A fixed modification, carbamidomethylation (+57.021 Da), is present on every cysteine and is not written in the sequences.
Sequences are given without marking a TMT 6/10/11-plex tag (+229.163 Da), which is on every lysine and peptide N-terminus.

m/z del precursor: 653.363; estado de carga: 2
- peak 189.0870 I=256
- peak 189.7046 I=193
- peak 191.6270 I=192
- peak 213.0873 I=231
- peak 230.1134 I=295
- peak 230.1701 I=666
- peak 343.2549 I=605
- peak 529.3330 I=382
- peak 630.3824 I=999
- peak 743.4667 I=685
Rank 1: LWTLVSEQT (confidence 98%)
Mods: only the fixed ones
Monoisotopic mass: 1304.7179 Da
Matched intensity: 81%
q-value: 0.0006
Source protein: Large ribosomal subunit protein uL15 (rpl27a, Q6P2M0)
Residues: 78-86
Taxon: Danio rerio
Observed mass: 1304.711 Da
Residues the ladder does not order: V5-T9
Identified fragments:
230.11: y(2)-H2O
230.17: cleaved tag
343.25: b(1)
529.33: b(2)
630.38: b(3)
743.47: b(4)

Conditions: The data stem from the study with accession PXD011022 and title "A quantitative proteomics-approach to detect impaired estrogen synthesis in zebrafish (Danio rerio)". Taxon: Danio rerio. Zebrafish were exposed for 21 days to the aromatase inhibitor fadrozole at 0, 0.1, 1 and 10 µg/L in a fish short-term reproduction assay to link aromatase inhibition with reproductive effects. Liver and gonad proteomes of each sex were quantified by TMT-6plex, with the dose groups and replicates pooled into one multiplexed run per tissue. Recorded for this sample: material: liver; time: 21 days exposure. Protease for the digest: trypsin. Instrument = Q Exactive.